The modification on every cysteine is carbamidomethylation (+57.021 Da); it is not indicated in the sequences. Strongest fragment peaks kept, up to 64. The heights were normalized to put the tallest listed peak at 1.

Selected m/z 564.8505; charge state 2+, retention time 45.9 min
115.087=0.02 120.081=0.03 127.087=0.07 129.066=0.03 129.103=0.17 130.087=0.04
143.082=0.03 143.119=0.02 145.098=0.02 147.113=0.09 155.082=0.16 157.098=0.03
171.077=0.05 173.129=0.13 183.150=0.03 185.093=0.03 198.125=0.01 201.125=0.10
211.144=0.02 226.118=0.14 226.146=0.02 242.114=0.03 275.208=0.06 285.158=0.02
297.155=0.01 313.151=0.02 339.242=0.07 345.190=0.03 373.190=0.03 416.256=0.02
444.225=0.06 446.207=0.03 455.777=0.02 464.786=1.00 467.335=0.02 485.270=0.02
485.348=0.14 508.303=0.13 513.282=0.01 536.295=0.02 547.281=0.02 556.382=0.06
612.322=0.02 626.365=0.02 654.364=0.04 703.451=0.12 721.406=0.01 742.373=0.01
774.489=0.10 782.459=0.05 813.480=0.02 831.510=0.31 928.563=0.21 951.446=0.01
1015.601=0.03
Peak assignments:
| m/z | ion |
|---|---|
| 147.113 | y1+ |
| 275.208 | y2+ |
| 485.348 | y4+ |
| 556.382 | y5+ |
| 703.451 | y6+ |
| 774.489 | y7+ |
| 831.510 | y8+ |
| 416.256 | y8++ |
| 928.563 | y9+ |
| 464.786 | y9++ |
| 1015.601 | y10+ |
| 508.303 | y10++ |
| 201.125 | b2+ |
| 129.103 | y1-H2O+ |
| 130.087 | y1-NH3+ |
| 467.335 | y4-H2O+ |
| 173.129 | a2+ |
| 127.087 | internal PG-CO |
| 129.066 | internal GA |
| 155.082 | internal PG |
| 157.098 | internal SP-CO |
| 183.150 | internal PL-CO |
| 185.093 | internal SP |
| 211.144 | internal PL |
| 226.118 | internal PGA |
| 242.114 | internal SPG |
| 313.151 | internal SPGA |
| 339.242 | internal PLK |
| 373.190 | internal PGAF |
| 444.225 | internal PGAFA |
| 120.081 | imm. F |
Peptide: ISPGAFAPLKK
Estimated probability: 0.90
Elemental formula: C54H89N13O13
Cleavages seen: 9 of 10
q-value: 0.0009

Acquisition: The study covers Anolis carolinensis and Pogona vitticeps. The sample: material: back skin. Proteolytic enzyme: trypsin. Fragmentation: HCD; instrument: Orbitrap Exploris 480.